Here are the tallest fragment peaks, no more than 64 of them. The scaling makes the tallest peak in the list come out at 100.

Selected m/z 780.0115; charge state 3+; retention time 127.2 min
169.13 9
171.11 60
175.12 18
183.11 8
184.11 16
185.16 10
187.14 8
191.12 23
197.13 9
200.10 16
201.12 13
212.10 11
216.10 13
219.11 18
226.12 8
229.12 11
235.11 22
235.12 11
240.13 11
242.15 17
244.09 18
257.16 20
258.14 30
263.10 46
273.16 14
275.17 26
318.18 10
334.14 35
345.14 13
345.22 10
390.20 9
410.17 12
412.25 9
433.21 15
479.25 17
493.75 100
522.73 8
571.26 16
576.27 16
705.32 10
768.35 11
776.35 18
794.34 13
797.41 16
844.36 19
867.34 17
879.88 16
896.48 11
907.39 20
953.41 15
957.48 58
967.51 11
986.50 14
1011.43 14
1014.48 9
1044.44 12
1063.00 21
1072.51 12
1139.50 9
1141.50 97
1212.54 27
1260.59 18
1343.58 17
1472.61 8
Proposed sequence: VAFDFATNEMAPHMAEWDQK 99%
PTMs: none
Chemical formula: C104H148N26O32S2
Theoretical neutral mass: 2337.0194 Da
Mass error: -2.9 ppm
Share of listed intensity explained: 42%
Cleavages seen: 15 of 19
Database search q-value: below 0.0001
Taxon: Sparus aurata
Order taken from the database: V1-A2, T7-E9, Q19-K20
Ions assigned: 1141.50 = y9; 171.11 = b2; 334.14 = internal AFD; 258.14 = y2-NH3; 1212.54 = y10; 275.17 = y2; 907.39 = y7; 257.16 = y2-H2O; 844.36 = y14 2+; 776.35 = y6; 1343.58 = y11; 576.27 = y4; 571.26 = y9 2+; 879.88 = y15 2+; 433.21 = b4; 953.41 = y16 2+; 345.14 = internal TNE; 410.17 = internal FDF; 1044.44 = y8; 318.18 = b3; 705.32 = y5; 390.20 = y3; 522.73 = y8 2+
Apparently also in the isolation window: AQLQQVEVALSTDPENEDLLK (3+, m/z 780.74): 200.10 = b2; 797.41 = b7; 896.48 = b8; 957.48 = y8; 967.51 = b9; 1072.51 = y9; 1260.59 = y11

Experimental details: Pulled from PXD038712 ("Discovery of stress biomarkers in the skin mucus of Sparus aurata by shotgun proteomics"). Origin (species): Sparus aurata. Sample details: material: skin mucus; treatment: hypoxia. Digestion of the proteins employed trypsin. MS used: Q Exactive.